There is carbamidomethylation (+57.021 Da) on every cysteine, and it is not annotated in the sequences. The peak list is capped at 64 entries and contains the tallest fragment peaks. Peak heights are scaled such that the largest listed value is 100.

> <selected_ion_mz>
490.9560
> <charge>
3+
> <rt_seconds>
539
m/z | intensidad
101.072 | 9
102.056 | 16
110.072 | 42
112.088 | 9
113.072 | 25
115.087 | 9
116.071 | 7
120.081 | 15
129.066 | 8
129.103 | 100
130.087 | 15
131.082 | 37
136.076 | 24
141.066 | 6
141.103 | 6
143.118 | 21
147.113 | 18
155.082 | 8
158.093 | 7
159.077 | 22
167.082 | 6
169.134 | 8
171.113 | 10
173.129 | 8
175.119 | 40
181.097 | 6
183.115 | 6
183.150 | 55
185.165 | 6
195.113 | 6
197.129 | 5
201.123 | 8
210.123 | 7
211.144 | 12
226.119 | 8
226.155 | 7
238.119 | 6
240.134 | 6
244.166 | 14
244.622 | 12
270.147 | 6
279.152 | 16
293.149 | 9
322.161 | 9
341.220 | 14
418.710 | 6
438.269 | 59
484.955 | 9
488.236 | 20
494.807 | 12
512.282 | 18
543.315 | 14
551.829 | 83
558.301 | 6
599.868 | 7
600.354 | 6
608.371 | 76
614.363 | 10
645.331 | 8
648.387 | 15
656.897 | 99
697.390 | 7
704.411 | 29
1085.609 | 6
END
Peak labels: 112.088 = imm R-NH3, 131.082 = a2, 136.076 = imm Y, 141.066 = b2-H2O, 143.118 = internal LG-CO, 158.093 = y1-NH3, 159.077 = b2, 169.134 = internal PV-CO, 171.113 = internal LG, 175.119 = y1, 183.150 = internal PI-CO, 197.129 = internal PV, 211.144 = internal PI, 238.119 = b3-H2O, 438.269 = y11+++, 484.955 = prec-H2O+++, 494.807 = y8++, 543.315 = y9-NH3++, 551.829 = y9++, 608.371 = y10++, 648.387 = y11-NH3++, 656.897 = y11++, 704.411 = y6
Shortlist:
1. GTPINKRPVLGYR (0.99)
Modifications: none
Monoisotopic mass: 1469.8467 Da
Precursor error: -0.3 ppm
Explained intensity: 56%
Cleavages seen: 6 of 12
Source protein: AT-rich interactive domain-containing protein 4B (ARID4B, Q4LE39)
Protein positions: 324-336
Measured neutral mass: 1469.846 Da
Residues the ladder does not order: G1-T2, K6-R7, P8-Y12

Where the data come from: The biological material was derived from Homo sapiens. Conditions of this sample: material: peripheral blood mononuclear cells; treatment: inflammatory stimulation; extract: nuclear proteins; method: Q Exactive LC-MS/MS. Proteolysis was carried out with trypsin. The spectra were recorded with HCD fragmentation.